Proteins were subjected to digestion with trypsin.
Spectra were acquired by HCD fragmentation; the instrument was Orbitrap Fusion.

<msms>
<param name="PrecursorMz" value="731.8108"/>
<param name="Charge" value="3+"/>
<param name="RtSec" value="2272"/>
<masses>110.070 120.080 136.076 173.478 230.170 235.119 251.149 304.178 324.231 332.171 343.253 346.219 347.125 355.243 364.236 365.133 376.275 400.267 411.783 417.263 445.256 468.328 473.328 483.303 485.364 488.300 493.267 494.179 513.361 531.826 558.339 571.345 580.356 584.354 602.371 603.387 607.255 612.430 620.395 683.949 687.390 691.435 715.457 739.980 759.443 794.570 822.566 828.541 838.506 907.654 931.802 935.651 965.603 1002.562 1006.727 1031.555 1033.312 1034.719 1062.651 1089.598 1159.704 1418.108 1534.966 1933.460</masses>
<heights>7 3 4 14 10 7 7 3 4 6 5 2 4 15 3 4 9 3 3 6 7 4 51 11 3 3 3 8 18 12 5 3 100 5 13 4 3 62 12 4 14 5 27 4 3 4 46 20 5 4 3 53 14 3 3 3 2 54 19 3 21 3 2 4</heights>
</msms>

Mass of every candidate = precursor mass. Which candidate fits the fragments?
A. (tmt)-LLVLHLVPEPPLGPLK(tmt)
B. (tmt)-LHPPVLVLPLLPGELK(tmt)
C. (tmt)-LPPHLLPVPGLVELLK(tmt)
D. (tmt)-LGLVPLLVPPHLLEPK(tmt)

Option D: (tmt)-LGLVPLLVPPHLLEPK(tmt). Matched b and y ion counts: 2 for A, 2 for B, 2 for C and 18 for D.

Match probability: 0.99
Peak identities:
imm H 110.07
cleaved tag 230.17
internal PH 235.12
internal HL 251.15
internal PLL 324.23
internal PPH 332.17
b1 343.25
internal HLL 364.24
y1 376.28
internal PPHL 445.26
y2 473.33
y6²⁺ 483.30
a3 485.36
b3 513.36
y7²⁺ 531.83
internal PPHLL 558.34
y8-H2O²⁺ 571.35
y8²⁺ 580.36
y3 602.37
b4 612.43
y4 715.46
b12²⁺ 739.98
a6 794.57
b6 822.57
y5 828.54
a7 907.65
b7 935.65
y6 965.60
a8 1006.73
b8 1034.72
y7 1062.65
y8 1159.70